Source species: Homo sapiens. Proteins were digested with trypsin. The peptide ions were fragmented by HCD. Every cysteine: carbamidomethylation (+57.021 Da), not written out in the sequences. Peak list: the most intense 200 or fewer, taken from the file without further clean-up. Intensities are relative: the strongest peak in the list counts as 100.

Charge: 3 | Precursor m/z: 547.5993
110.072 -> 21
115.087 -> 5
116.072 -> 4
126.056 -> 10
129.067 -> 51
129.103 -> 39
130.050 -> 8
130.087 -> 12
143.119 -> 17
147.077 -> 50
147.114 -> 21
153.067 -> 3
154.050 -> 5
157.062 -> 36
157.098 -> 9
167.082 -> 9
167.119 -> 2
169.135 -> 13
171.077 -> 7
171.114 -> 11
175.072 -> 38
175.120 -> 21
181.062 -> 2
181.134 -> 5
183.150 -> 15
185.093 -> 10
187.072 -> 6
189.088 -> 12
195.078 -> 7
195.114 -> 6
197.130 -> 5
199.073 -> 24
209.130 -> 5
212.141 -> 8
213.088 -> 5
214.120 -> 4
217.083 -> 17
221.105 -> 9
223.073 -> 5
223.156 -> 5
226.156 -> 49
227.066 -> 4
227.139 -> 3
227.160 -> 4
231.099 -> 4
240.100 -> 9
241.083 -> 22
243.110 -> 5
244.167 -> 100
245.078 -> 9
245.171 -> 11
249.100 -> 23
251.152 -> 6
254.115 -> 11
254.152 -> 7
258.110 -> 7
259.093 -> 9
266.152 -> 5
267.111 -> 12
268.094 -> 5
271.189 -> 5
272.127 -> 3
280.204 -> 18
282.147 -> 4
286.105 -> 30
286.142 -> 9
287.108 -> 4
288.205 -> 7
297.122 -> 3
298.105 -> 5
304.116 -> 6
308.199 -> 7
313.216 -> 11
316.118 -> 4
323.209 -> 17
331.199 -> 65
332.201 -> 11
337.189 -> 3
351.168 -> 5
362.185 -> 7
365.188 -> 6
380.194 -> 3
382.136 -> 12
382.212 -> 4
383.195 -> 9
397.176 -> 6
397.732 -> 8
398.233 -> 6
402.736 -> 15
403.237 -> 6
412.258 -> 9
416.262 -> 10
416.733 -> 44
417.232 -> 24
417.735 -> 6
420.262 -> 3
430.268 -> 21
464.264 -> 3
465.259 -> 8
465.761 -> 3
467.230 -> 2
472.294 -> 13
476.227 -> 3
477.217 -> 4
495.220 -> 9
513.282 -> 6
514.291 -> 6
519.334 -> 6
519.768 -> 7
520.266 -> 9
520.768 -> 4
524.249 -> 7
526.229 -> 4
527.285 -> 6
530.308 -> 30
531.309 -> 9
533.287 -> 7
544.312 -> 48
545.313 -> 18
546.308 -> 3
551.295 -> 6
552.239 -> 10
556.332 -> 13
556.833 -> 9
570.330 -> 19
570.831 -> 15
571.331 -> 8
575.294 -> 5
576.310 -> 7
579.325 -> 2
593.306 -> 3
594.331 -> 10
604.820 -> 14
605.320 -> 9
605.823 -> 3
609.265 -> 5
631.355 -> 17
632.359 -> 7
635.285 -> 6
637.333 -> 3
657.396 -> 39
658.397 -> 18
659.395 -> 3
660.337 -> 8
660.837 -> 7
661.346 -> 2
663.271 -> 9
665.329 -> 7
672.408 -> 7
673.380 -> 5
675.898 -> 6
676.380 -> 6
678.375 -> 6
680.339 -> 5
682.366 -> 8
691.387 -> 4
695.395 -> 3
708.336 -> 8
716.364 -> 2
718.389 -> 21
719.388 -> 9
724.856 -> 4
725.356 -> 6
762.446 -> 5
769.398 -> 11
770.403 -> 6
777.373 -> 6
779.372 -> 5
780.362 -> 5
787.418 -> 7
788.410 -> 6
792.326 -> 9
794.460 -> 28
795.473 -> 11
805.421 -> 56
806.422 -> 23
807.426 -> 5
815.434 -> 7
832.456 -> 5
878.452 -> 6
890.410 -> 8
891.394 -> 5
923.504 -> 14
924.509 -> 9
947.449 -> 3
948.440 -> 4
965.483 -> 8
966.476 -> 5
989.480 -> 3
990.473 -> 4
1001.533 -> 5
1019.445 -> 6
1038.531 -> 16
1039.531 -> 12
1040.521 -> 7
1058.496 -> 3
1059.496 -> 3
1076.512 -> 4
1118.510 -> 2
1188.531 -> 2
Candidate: SSEQ[Deamidated]GLDEHINVSPK 99%
Formula: C68H109N19O28
Calculated mass: 1639.7689 Da
Matched intensity: 42%
Cleavages seen: 14 of 14
Protein: Sciellin (SCEL, O95171)
Location: 463-477
Protein's organism: Homo sapiens
Order taken from the database: none
Peak labels: 110.072 -> immonium H, 129.103 -> y1-H2O, 130.087 -> y1-NH3, 147.077 -> a2, 147.114 -> y1, 157.062 -> b2-H2O, 157.098 -> y3-H2O++, 175.072 -> b2, 226.156 -> y2-H2O, 227.139 -> y2-NH3, 227.160 -> y2-H2O 13C, 244.167 -> y2, 245.171 -> y2 13C, 286.105 -> b3-H2O, 286.142 -> internal-GLD, 287.108 -> b3-H2O 13C, 298.105 -> internal-EQ[Deamidated]G-H2O, 304.116 -> b3, 316.118 -> internal-EQ[Deamidated]G, 331.199 -> y3, 332.201 -> y3 13C, 362.185 -> internal-EHI-H2O, 380.194 -> internal-EHI, 382.136 -> internal-DEH, 397.732 -> y7++, 398.233 -> y7++ 13C, 412.258 -> y4-H2O, 430.268 -> y4, 464.264 -> internal-HINV, 495.220 -> internal-LDEH, 519.768 -> y9++, 520.266 -> y9++ 13C, 520.768 -> y9++ 13C2, 527.285 -> y5-NH3, 544.312 -> y5, 545.313 -> y5 13C, 576.310 -> y10++, 604.820 -> y11++, 605.320 -> y11++ 13C, 605.823 -> y11++ 13C2, 657.396 -> y6, 658.397 -> y6 13C, 659.395 -> y6 13C2, 660.337 -> y12-H2O++, 660.837 -> y12-H2O++ 13C, 724.856 -> y13-H2O++, 725.356 -> y13-NH3++, 777.373 -> y14++, 794.460 -> y7, 923.504 -> y8, 924.509 -> y8 13C, 1038.531 -> y9, 1039.531 -> y9 13C